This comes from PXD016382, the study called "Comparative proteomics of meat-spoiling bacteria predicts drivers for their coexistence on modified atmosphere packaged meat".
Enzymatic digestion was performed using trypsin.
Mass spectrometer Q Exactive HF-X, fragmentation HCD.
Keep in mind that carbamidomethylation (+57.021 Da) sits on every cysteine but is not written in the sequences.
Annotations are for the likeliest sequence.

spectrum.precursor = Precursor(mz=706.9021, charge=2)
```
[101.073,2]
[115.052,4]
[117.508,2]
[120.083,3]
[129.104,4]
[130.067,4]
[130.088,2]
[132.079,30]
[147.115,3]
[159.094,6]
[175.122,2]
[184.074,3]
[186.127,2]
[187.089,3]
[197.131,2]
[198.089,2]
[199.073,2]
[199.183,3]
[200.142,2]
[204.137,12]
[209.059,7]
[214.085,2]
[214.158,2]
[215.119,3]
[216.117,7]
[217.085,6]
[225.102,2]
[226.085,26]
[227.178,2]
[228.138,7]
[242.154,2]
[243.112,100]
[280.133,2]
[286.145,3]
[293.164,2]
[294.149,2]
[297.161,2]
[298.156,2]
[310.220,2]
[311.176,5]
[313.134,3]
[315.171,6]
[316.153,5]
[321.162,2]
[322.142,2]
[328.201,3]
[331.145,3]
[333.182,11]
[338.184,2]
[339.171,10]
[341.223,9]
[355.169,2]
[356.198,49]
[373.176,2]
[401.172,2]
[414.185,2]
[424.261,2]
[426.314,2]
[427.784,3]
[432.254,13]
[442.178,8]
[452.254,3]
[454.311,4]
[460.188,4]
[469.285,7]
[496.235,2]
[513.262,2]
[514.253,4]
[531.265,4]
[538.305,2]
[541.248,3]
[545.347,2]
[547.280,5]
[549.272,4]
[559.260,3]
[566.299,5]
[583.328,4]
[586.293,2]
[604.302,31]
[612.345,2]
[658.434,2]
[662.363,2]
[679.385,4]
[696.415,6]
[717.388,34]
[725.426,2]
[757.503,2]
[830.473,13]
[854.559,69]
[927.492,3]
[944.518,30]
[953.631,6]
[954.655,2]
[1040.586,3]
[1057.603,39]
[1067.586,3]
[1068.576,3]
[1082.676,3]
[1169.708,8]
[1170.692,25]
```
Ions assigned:
y1 147.115
y2 204.137
y3 333.182
y4 432.254
y5 547.280
y6 604.302
y7 717.388
y8 830.473
y9 944.518
y10 1057.603
y11 1170.692
b2 243.112
b3 356.198
b4 469.285
b5 583.328
b6 696.415
y1-H2O 129.104
y1-NH3 130.088
y2-H2O 186.127
y3-H2O 315.171
y3-NH3 316.153
y6-H2O 586.293
y9-NH3 927.492
y10-NH3 1040.586
b2-H2O 225.102
b2-NH3 226.085
b3-H2O 338.184
b3-NH3 339.171
b4-NH3 452.254
b5-NH3 566.299
b6-NH3 679.385
a2 215.119
a3 328.201
int IL-CO 199.183
int LN-CO 200.142
int QI-CO 214.158
int IL 227.178
int LN 228.138
int QI 242.154
int IGD 286.145
int ILN 341.223
int GDVE 401.172
int ILNI 454.311
Q immonium 101.073
Suggested sequence: NQILNIIGDVEGK
Conf.: firm, 99%
Modifications: none
Monoisotopic mass: 1411.7671 Da
Error: +16.0 ppm
Explained intensity: 65%
Backbone bonds with an ion: 11 of 12
Protein: Putative ribose-phosphate pyrophosphokinase (prs, A0A2X0S8N4)
Protein's organism: Brochothrix thermosphacta